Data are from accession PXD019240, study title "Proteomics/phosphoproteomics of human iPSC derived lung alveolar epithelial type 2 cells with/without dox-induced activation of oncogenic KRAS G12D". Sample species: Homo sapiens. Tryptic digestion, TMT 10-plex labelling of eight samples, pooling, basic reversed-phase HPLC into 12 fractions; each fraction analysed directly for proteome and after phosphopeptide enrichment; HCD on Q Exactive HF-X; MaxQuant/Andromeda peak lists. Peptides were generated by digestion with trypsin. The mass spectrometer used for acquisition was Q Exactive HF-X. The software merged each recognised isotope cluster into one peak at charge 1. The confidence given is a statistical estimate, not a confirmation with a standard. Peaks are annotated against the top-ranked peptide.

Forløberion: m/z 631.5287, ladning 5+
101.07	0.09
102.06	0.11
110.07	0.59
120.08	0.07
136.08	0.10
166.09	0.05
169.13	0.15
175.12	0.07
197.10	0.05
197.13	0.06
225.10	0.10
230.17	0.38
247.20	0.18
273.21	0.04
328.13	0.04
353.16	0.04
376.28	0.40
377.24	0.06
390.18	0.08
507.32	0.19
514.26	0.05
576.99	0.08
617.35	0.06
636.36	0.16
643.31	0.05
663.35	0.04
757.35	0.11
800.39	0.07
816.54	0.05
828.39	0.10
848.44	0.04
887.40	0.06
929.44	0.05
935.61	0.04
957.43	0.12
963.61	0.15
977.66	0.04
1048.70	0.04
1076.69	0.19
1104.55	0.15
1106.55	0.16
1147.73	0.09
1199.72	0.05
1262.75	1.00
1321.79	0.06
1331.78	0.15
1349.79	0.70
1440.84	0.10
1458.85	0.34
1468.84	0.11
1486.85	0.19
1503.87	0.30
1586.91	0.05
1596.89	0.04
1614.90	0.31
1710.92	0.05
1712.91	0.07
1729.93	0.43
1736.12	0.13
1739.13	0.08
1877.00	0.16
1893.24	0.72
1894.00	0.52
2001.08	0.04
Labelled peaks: Imm-Q at 101.07, Imm-E at 102.06, Imm-Y at 136.08, whole tag at 230.17, y(1) at 376.28, y(2) at 507.32, b(4) at 514.26, y(3) at 636.36, b(5) at 643.31, b(6) at 757.35, a(7) at 800.39, b(7) at 828.39, a(8) at 929.44, b(8) at 957.43, y(14) at 2001.08
Putative peptide: LREDENAEPVGTTYQK(+229.16)TDAAVEMK(+229.16) 0.90
Mods: a TMT 6/10/11-plex tag on K16 and a TMT 6/10/11-plex tag on K24; Formula: C129[13C]8H223N33[15N]2O47S; Monoisotopic mass: 3152.6065 Da; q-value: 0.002; From protein: Drebrin (DBN1, Q16643); Precursor neutral mass: 3152.607 Da; Stretches of unproven order: L1-D4, P9-V10, G11-V21